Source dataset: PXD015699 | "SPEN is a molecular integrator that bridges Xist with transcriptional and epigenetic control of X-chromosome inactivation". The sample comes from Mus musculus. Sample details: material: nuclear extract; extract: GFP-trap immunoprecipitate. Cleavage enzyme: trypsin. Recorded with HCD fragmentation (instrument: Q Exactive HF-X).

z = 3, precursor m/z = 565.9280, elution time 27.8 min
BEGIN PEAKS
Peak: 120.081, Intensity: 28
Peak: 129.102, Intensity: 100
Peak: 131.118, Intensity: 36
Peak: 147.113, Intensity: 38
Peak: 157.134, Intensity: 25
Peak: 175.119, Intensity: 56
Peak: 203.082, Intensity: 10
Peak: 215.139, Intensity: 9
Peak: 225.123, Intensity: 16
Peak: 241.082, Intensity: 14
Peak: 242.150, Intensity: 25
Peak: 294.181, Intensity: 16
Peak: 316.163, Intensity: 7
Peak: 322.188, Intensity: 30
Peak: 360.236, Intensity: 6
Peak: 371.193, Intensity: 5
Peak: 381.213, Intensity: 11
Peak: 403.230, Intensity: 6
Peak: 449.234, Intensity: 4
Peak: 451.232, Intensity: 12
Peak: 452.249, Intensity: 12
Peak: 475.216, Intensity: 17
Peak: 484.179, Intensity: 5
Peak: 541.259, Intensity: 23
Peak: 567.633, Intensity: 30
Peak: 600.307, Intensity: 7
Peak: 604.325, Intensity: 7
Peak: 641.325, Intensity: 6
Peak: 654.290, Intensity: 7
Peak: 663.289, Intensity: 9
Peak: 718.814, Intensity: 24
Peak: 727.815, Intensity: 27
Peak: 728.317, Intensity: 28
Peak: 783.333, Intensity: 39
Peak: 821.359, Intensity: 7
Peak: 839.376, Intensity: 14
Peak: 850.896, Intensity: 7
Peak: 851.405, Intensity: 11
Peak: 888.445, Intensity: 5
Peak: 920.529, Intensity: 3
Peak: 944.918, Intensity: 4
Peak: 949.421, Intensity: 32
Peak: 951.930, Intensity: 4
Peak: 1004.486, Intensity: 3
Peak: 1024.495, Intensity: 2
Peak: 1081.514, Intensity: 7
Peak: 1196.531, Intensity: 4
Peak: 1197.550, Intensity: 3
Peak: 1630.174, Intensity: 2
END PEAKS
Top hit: LQEEDGGKEEEASFK
Confidence: secure, 99%
Mods: none
Molecular formula: C71H110N18O30
Monoisotopic mass: 1694.7635 Da
Mass error: -0.8 ppm
Matched intensity: 55%
Backbone bonds with an ion: 10 of 14
Observed mass: 1694.762 Da
Peaks accounted for: 120.08 [imm F], 129.10 [y1-H2O], 147.11 [y1], 225.12 [b2-NH3], 242.15 [b2], 294.18 [y2], 371.19 [b3], 381.21 [y3], 452.25 [y4], 541.26 [y10++], 654.29 [y12-H2O++], 663.29 [y12++], 718.81 [y13-H2O++], 727.82 [y13++], 728.32 [y13++ 13C], 783.33 [y14-NH3++], 821.36 [y7-H2O], 839.38 [y7], 1024.50 [y9], 1081.51 [y10], 1196.53 [y11]